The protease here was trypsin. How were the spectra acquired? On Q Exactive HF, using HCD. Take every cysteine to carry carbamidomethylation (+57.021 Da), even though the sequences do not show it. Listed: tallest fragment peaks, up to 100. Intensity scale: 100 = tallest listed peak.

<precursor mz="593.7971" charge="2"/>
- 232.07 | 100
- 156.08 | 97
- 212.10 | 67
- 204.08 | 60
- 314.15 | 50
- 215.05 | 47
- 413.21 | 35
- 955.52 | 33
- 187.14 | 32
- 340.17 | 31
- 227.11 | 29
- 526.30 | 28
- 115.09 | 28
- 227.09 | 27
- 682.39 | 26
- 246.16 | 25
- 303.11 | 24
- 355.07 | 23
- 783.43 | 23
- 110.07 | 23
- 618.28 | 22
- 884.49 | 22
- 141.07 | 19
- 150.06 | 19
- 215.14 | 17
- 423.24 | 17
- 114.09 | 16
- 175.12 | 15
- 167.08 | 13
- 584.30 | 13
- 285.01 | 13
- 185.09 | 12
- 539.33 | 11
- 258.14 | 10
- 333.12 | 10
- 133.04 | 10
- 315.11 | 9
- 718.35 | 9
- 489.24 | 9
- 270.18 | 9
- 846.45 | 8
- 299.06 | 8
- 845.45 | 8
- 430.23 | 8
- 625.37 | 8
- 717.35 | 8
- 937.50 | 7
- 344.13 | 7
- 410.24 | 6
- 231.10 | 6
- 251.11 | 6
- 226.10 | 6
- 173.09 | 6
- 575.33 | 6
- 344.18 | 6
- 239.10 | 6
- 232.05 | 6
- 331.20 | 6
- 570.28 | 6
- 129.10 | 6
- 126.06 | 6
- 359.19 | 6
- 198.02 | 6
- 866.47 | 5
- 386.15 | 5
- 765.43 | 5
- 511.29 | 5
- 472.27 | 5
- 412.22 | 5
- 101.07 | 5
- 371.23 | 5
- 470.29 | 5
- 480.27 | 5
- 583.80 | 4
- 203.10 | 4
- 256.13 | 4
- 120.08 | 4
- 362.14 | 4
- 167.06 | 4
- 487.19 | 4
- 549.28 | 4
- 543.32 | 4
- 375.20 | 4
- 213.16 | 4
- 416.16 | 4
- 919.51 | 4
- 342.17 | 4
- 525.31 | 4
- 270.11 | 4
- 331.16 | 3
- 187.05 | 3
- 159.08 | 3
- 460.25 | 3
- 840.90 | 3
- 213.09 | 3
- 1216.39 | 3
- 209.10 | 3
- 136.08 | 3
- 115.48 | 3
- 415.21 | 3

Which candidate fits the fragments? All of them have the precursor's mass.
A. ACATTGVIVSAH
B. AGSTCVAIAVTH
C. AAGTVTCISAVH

A, peptide ACATTGVIVSAH.

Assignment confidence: very high, 99%
Assigned peaks:
imm(H)	110.07
imm(C(cam))	133.04
int TG-H2O	141.07
y1	156.08
int TG	159.08
int AT	173.09
int TT-H2O	185.09
int TT	203.10
a2	204.08
y2-H2O	209.10
int VI	213.16
y2	227.11
b2	232.07
int TGV	258.14
int GVI	270.18
b3	303.11
y3	314.15
int CAT-H2O	315.11
int ATTG	331.16
int CAT	333.12
int TTGV	359.19
int TGVI	371.23
b4-H2O	386.15
y4	413.21
b5-H2O	487.19
y5	526.30
y11-H2O++	549.28
y6	625.37
y7	682.39
y8-H2O	765.43
y8	783.43
y9-H2O	866.47
y9	884.49
y10-H2O	937.50
y10	955.52